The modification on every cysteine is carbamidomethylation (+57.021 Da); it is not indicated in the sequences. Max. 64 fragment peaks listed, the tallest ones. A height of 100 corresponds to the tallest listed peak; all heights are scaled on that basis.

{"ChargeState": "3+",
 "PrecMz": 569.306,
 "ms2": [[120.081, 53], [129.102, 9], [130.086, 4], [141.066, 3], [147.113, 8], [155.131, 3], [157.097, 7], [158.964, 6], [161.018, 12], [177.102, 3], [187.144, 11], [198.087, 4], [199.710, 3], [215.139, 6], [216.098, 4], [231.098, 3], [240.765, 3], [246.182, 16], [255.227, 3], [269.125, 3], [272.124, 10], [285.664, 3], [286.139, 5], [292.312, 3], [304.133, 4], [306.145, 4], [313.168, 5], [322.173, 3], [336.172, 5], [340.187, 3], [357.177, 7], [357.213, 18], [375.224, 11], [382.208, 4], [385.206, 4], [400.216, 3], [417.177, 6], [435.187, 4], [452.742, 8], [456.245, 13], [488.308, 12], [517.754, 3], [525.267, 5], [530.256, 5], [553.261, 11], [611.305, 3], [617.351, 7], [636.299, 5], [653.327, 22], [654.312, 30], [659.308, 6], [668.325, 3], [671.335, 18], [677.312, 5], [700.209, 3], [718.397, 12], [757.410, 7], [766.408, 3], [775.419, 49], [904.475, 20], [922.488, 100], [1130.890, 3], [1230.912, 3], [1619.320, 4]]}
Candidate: VGDLANTIFGTEIEVK
P(correct): 99%
PTMs: none
Chemical formula: C76H124N18O26
Calculated monoisotopic mass: 1704.8934 Da
Matched intensity: 80%
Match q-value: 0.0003
Protein match: Uncharacterized protein (NVIE_016740, A0A060HS03)
Residues: 793-808
Labelled peaks:
immonium F 120.081
a2 129.102
y1-NH3 130.086
y1 147.113
b2 157.097
internal-TI-CO 187.144
internal-NT-H2O 198.087
internal-TI 215.139
internal-NT 216.098
internal-TE 231.098
y2 246.182
b3 272.124
internal-GDL 286.139
internal-FGT 306.145
internal-GDLA 357.177
y3-H2O 357.213
y3 375.224
b4 385.206
internal-LANT 400.216
internal-FGTE 435.187
y8-H2O++ 452.742
b5 456.245
y4 488.308
b6-NH3 553.261
y5 617.351
b7-H2O 653.327
b7-NH3 654.312
b7 671.335
y6 718.397
y7-H2O 757.410
b8-H2O 766.408
y7 775.419
y8-H2O 904.475
y8 922.488

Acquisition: This sample is of Nitrososphaera viennensis EN76 origin. Sample conditions: strain: EN76; material: membrane fraction; medium: freshwater medium with ammonium chloride and pyruvate; setting: continuous bioreactor culture; extract: n-dodecyl-beta-D-maltoside solubilised membrane proteins, gel bands. Enzyme: trypsin. Spectra were acquired on Q Exactive HF. Note that fragments of known charge are reported as if singly charged.